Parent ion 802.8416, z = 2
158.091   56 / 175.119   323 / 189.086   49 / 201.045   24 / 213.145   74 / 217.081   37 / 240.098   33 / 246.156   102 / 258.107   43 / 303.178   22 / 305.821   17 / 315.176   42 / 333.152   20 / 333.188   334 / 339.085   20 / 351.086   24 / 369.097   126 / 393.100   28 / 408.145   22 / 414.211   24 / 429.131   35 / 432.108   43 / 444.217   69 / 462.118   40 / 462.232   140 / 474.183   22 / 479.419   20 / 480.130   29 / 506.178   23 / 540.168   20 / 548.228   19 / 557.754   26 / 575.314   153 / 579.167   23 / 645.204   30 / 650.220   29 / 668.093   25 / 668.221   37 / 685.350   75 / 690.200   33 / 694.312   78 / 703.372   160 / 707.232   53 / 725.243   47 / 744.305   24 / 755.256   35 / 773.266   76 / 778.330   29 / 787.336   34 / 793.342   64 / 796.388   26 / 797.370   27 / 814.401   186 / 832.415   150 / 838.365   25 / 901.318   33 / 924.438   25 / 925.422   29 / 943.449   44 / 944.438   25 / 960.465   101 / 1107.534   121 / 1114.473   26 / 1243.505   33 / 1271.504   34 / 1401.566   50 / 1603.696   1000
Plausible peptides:
#1 SEQEFQEQLESAR and an aluminium ion in place of three protons (+23.958 Da), position not fixed by the fragments (highly likely, 90%)
From protein: Methylcrotonoyl-CoA carboxylase subunit alpha, mitochondrial (MCCC1, Q96RQ3)
Position in protein: 220-232
Protein's organism: Homo sapiens
Precursor neutral mass: 1603.669 Da
Assigned peaks: {"158.09": "y1-NH3", "175.12": "y1", "189.09": "internal ES-CO", "217.08": "internal ES", "240.10": "internal QE-H2O", "246.16": "y2", "258.11": "internal QE", "315.18": "y3-H2O", "333.19": "y3", "351.09": "b3-H2O", "369.10": "b3", "444.22": "y4-H2O", "462.23": "y4", "480.13": "b4-H2O", "575.31": "y5", "645.20": "b5", "703.37": "y6", "755.26": "b6-H2O", "773.27": "b6", "814.40": "y7-H2O", "832.42": "y7", "943.45": "y8-NH3", "960.47": "y8", "1107.53": "y9"}

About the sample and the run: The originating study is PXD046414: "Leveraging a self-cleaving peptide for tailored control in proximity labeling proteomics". Species of origin: Homo sapiens. The sample: material: cells; extract: streptavidin pull-down of biotinylated proteins. Peptides were produced with trypsin as the protease. Source instrument: Q Exactive HF. Note that fragments of known charge are reported as if singly charged.